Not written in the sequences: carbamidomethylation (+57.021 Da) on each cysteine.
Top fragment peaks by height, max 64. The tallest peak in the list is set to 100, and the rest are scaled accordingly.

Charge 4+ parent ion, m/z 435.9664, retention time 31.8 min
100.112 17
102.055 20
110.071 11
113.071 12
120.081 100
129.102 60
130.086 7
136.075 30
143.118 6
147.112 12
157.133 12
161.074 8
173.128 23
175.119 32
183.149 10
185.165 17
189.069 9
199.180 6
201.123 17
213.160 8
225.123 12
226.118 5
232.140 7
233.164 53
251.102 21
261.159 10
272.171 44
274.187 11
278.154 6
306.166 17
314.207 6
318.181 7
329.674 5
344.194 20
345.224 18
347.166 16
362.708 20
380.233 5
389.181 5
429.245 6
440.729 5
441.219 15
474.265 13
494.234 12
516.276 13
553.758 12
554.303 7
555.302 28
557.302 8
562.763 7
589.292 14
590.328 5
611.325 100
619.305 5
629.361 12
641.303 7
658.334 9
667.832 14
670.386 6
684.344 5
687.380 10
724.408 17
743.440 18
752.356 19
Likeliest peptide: DYKPLEDKYDEAVR
Match probability: 0.99
Mods: none
Calculated monoisotopic mass: 1739.8366 Da
Share of listed intensity explained: 21%
Cleavages seen: 10 of 13
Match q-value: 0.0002
Order not shown by the fragments: D1-K3, E6-D7
Peaks accounted for: 102.055 -> imm. E | 136.075 -> imm. Y | 175.119 -> y1 | 251.102 -> a2 | 274.187 -> y2 | 345.224 -> y3 | 389.181 -> b3-H2O | 440.729 -> y7 2+ | 474.265 -> y4 | 553.758 -> y9-H2O 2+ | 562.763 -> y9 2+ | 589.292 -> y5 | 619.305 -> y10 2+ | 667.832 -> y11 2+ | 752.356 -> y6

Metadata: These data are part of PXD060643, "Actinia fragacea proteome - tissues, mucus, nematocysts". The sample under study is from Actinia fragacea. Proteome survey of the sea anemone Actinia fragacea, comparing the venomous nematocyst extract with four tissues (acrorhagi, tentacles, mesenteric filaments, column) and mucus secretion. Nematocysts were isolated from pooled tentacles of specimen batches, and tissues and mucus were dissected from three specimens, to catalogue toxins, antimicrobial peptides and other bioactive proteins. SDT lysis with sonication (tissues homogenised), FASP with trypsin digestion, C18 desalting; nano-LC-MS/MS on PepMap C18 column, Q Exactive HF, positive mode, data-dependent top-15 acquisition. Sample details: extract: SDT buffer protein extract, trypsin digest. Proteolysis: trypsin. MS used: Q Exactive HF.